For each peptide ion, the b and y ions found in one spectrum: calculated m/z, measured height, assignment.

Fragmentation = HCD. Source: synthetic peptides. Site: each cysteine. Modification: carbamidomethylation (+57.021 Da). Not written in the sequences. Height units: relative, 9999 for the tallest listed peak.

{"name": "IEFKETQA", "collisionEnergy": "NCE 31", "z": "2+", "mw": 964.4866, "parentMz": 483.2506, "mass": [852.41,748.39,723.37,647.34,576.30,448.20,390.20,319.16,243.13,218.11], "intensity": [5600,1100,9999,700,3000,500,500,900,9101,1000], "annotation": ["y7","b6","y6","b5","y5","y4","b3","y3","b2","y2"]}

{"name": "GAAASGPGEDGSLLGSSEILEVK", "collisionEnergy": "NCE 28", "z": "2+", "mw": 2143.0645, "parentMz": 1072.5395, "mass": [1997.97,1873.94,1786.91,1769.86,1729.89,1656.77,1632.83,1575.81,1543.69,1446.77,1331.74,1327.61,1274.72,1240.58,1187.69,1183.56,1074.60,1070.47,972.99,961.52,957.39,937.47,904.50,893.96,865.45,817.47,813.34,730.43,698.31,601.39,569.27,488.31,415.19,375.22,358.17,271.14,246.18,200.10,147.11,129.07], "intensity": [200,1000,1600,300,2900,200,700,1000,400,3899,4199,300,1300,200,2400,1300,5297,600,900,9999,500,1500,2099,5600,7797,1700,800,800,1500,1800,400,3899,1200,2700,1400,1700,3798,3200,1899,400], "annotation": ["b22","y19","y18","b20","y17","b19","y16","y15","b18","y14","y13","b16","y12","b15","y11","b14","y10","b13","y20++","y9","b12","y19++","y8","y18++","y17++","y7","b10","y6","b9","y5","b8","y4","b6","y3","b5","b4","y2","b3","y1","b2"]}

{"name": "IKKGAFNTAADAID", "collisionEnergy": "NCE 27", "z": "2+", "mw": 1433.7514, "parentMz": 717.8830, "mass": [1193.58,1188.64,1117.60,1002.57,931.54,860.50,759.45,661.34,651.36,645.41,594.82,559.30,504.23,501.79,498.34,466.27,370.28,318.17,247.13,242.19], "intensity": [390,2597,779,779,649,390,390,260,7919,390,9999,3376,130,519,130,260,130,260,1817,519], "annotation": ["y12","b12","b11","b10","b9","b8","b7","y13++","b13++","b6","b12++","b11++","y5","b10++","b5","b9++","b3","y3","y2","b2"]}